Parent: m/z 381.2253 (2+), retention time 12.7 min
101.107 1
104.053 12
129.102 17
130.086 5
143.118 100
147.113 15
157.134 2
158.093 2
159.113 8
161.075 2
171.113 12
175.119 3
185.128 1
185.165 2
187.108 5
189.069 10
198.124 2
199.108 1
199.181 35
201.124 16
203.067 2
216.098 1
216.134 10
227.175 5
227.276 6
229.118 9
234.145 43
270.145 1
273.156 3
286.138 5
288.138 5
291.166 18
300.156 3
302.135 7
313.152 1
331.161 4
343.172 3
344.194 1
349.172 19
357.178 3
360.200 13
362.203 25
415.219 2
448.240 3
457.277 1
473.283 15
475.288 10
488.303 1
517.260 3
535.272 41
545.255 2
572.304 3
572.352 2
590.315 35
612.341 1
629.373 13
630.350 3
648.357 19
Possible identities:
1. LLSVSDK	very likely, 85%
2. LLSVDSK	long shot, 10%
The order of two neighbouring residues is in doubt.
Modified residues: none
Calculated mass: 760.4331 Da
Precursor error: +3.9 ppm
Bond coverage: 5 of 6
Measured neutral mass: 760.436 Da
Stretches of unproven order: S5-D6
Labelled peaks, assuming the first:
101.107 1 imm K
104.053 12 ?
129.102 17 y1-H2O
130.086 5 y1-NH3
143.118 100 ?
147.113 15 y1
157.134 2 ?
158.093 2 ?
159.113 8 ?
161.075 2 ?
171.113 12 ?
175.119 3 ?
185.128 1 ?
185.165 2 ?
187.108 5 ?
189.069 10 ?
198.124 2 ?
199.108 1 ?
199.181 35 a2
201.124 16 ?
203.067 2 ?
216.098 1 ?
216.134 10 ?
227.175 5 b2
227.276 6 ?
229.118 9 ?
234.145 43 ?
270.145 1 ?
273.156 3 ?
286.138 5 ?
288.138 5 ?
291.166 18 ?
300.156 3 ?
302.135 7 VSD internal
313.152 1 ?
331.161 4 y3-H2O
343.172 3 ?
344.194 1 ?
349.172 19 y3
357.178 3 ?
360.200 13 ?
362.203 25 ?
415.219 2 ?
448.240 3 y4
457.277 1 ?
473.283 15 ?
475.288 10 ?
488.303 1 ?
517.260 3 y5-H2O
535.272 41 y5
545.255 2 ?
572.304 3 ?
572.352 2 ?
590.315 35 ?
612.341 1 ?
629.373 13 ?
630.350 3 y6-H2O
648.357 19 y6

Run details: Proteolytic enzyme: trypsin. Fragmentation | HCD.